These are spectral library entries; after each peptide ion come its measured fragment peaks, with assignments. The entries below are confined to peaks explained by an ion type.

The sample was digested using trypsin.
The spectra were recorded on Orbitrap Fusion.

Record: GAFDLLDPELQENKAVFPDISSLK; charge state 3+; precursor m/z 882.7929
200.139 7 int KA
201.123 7 int IS
227.101 5 int PE
229.117 7 int DL
263.101 15 int FD
342.200 8 int DLL
391.161 17 b4
434.257 8 y4
459.226 14 int VFPD
476.252 18 a5
486.234 13 b5-H2O
504.245 20 b5
547.346 20 y5
617.329 6 b6
759.424 32 y7
844.962 14 y15++
906.491 32 y8
909.488 7 y16++
958.011 100 y17++
1005.557 10 y9
1007.015 9 y18-NH3++
1015.525 49 y18++
1053.520 7 b10-H2O
1072.063 43 y19++
1076.586 15 y10
1128.591 12 y20++
1186.107 13 y21++
Confidence: almost certain, 99%

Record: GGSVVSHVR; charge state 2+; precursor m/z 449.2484
110.071 3 immonium H
115.050 3 b2
145.061 1 int GS
159.113 15 int SV-CO
169.097 2 int SV-H2O
171.149 4 int VV-CO
174.087 5 a3
175.119 16 y1
184.072 8 b3-H2O
187.108 10 int SV
199.144 2 int VV
202.082 17 b3
225.099 2 int SH
249.643 5 y4++
273.156 11 a4
274.188 8 y2
283.140 29 b4-H2O
299.177 14 y5++
301.151 17 b4
324.166 2 int VSH
348.712 11 y6++
372.223 4 a5
382.207 3 b5-H2O
383.220 9 y7-H2O++
392.227 12 y7++
400.218 2 b5
411.247 16 y3
420.738 4 y8++
440.243 8 p-H2O++
481.255 4 y4-NH3
498.278 86 y4
579.334 2 y5-H2O
580.323 5 y5-NH3
597.346 100 y5
696.415 14 y6
Confidence: almost certain, 99%

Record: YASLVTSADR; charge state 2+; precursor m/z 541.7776
136.075 66 immonium Y
159.076 2 int AS
173.128 14 int SL-CO
175.118 15 y1
185.164 3 int LV-CO
201.123 13 int SL
207.112 69 a2
213.158 2 int LV
235.107 49 b2
254.149 5 int ASL-H2O
272.161 2 int ASL
282.180 4 int SLV-H2O
290.146 2 y2
300.191 5 int SLV
304.129 24 b3-H2O
315.662 2 y6-H2O++
322.139 30 b3
324.671 2 y6++
361.182 6 y3
371.228 3 int ASLV
381.213 8 y7++
407.228 6 a4
415.721 7 y8-H2O++
417.213 13 b4-H2O
435.223 6 b4
448.215 22 y4
451.241 2 y9-H2O++
506.293 3 a5
516.281 4 b5-H2O
532.774 4 p-H2O++
533.273 5 p-H2O++ isotope
534.291 3 b5
549.262 100 y5
630.317 3 y6-H2O
631.308 1 y6-NH3
648.330 93 y6
761.414 25 y7
830.430 5 y8-H2O
848.444 95 y8
919.481 18 y9
Confidence: almost certain, 99%

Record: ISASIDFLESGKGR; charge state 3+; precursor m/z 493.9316
173.128 67 a2
175.118 46 y1
183.112 29 b2-H2O
201.123 74 b2
232.139 15 y2
254.150 17 b3-H2O
316.151 18 int SID
341.181 15 b4-H2O
447.250 18 y8++
504.289 43 y5
504.759 26 y9++
561.303 43 y10++
604.817 51 y11++
633.332 67 y6
640.336 54 y12++
683.852 100 y13++
746.417 49 y7
893.480 41 y8
1008.507 66 y9
Confidence: almost certain, 99%

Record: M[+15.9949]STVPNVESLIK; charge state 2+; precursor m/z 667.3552
129.102 6 y1-H2O
130.086 2 y1-NH3
147.113 3 y1
171.076 3 b2-CH4SO
173.129 2 int TV-CO
183.112 3 int TV-H2O
186.123 4 int NV-CO
197.128 1 int VP
201.123 3 int TV
207.079 5 a2
212.103 1 int PN
214.118 1 int NV
217.064 4 b2-H2O
235.074 27 b2
260.196 2 y2
272.124 1 b3-CH4SO
311.172 2 int VPN
318.112 25 b3-H2O
336.122 8 b3
373.280 1 y3
407.196 6 a4
417.180 18 b4-H2O
435.190 4 b4
440.214 5 int PNVE
450.264 16 y8++
460.314 5 y4
499.797 2 y9++
541.319 1 y10-H2O++
589.357 4 y5
635.355 2 p-CH4SO++
640.331 6 int PNVESL
658.348 2 p-H2O++
658.852 2 p-H2O++ isotope
688.423 2 y6
802.466 3 y7
899.518 100 y8
998.584 13 y9
1099.633 11 y10
1186.662 3 y11
Confidence: almost certain, 99%